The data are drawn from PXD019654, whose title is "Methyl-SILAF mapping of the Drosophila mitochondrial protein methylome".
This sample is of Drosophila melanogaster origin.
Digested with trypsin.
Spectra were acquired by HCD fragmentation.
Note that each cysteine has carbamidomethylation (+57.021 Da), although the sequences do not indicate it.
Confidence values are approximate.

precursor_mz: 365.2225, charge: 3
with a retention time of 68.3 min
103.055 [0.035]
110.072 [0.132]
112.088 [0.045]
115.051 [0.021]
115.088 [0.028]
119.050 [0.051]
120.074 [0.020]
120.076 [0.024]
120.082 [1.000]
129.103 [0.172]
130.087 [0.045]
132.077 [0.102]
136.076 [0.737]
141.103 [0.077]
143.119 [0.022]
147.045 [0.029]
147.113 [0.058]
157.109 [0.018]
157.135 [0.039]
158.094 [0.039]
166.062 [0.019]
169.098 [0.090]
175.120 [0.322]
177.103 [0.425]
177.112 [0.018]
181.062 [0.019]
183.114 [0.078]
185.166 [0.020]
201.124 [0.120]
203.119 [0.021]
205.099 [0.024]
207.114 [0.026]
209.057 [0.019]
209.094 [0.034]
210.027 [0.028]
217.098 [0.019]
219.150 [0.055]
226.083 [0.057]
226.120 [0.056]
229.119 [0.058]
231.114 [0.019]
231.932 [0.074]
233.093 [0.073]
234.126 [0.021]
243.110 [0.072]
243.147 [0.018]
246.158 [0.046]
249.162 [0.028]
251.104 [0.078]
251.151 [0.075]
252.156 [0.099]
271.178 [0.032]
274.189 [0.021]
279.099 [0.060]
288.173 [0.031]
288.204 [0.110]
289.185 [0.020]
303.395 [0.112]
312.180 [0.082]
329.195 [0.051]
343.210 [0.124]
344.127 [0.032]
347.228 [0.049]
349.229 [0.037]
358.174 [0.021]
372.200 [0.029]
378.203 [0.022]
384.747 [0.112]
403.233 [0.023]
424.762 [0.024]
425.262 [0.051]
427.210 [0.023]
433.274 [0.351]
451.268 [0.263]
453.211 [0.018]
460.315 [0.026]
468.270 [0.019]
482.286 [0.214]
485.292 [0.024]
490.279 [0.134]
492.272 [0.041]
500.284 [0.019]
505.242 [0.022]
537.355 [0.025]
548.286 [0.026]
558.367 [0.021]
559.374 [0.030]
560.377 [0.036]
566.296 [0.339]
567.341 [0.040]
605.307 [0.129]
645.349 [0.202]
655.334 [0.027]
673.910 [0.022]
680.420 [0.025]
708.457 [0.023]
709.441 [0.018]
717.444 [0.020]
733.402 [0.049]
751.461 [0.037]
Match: LDPALVRPGR (99%)
Calculated monoisotopic mass: 1092.6404 Da
Mass error: +4.8 ppm
Matched intensity: 20%
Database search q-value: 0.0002
Order not shown by the fragments: L1-D2, L5-V6, P8-G9
Identified fragments: [(175.120, "y1 +R"), (329.195, "y3 +PG"), (485.292, "y4 +R"), (349.229, "y6++ +LV"), (384.747, "y7++ +A"), (433.274, "y8++ +P"), (289.185, "y8+++"), (229.119, "b2 +LD"), (157.109, "y1-H2O"), (158.094, "y1-NH3"), (468.270, "y4-NH3"), (567.341, "y5-NH3"), (680.420, "y6-NH3"), (751.461, "y7-NH3"), (424.762, "y8-NH3++"), (451.268, "b9-H2O++"), (201.124, "a2"), (112.088, "imm(R-NH3)")]
Further peaks fit a co-eluting peptide: VFNKDFPAR/3 at m/z 365.20, with y2 246.158, y3 343.210, y4 490.279, y5 605.307, y6 733.402